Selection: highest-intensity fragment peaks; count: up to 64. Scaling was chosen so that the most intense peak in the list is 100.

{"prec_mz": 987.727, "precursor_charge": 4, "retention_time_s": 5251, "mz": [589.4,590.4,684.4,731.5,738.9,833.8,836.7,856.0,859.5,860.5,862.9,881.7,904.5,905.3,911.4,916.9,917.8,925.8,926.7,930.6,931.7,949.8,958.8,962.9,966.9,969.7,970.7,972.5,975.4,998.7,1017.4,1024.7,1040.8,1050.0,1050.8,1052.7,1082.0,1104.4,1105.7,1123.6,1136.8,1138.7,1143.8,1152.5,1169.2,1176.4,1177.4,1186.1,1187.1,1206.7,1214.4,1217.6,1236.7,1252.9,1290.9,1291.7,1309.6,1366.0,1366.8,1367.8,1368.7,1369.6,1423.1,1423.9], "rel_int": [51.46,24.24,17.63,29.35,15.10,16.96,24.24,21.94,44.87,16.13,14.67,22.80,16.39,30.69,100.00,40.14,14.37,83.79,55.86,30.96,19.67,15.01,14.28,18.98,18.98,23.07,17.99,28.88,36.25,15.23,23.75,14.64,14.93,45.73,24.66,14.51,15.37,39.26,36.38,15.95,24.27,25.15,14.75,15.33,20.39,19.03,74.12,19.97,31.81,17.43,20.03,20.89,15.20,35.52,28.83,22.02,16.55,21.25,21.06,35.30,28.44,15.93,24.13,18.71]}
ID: TESIEEHATPN[Deamidated]SAPAQWPGVSSLINLLSSAQDEDQPK [35%]; or TESIEEHATPNSAPAQWPGVSSLIN[Deamidated]LLSSAQDEDQPK [20%]; or TESIEEHATPNSAPAQ[Deamidated]WPGVSSLINLLSSAQDEDQPK [15%]; or something unlisted [30%]
Positional isomers that this scan does not fully resolve.
Neutral mass: 3946.879 Da
Identified fragments for the leading candidate:
731.5 y(6)
859.5 y(7)
930.6 y(8)
1017.4 y(9)
1104.4 y(10)
1217.6 y(11)
972.5 y(18)++
1050.0 y(20)++
1206.7 y(22)++
1290.9 y(24)++
998.7 b(9)
1052.7 b(20)++
1252.9 b(24)++
1423.1 b(27)++
1187.1 b(23)-H2O++
860.5 y(7) isotope
931.7 y(8) isotope

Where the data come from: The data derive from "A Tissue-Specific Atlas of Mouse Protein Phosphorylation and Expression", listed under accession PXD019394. The sample was sourced from Mus musculus. The sample: run type: fraction series; material: brain; extract: whole proteome, in-gel tryptic digest; fraction: 2. Digestion: trypsin. Spectra were recorded on LTQ Orbitrap using CID fragmentation. Fragment m/z values are accurate only to about 0.5.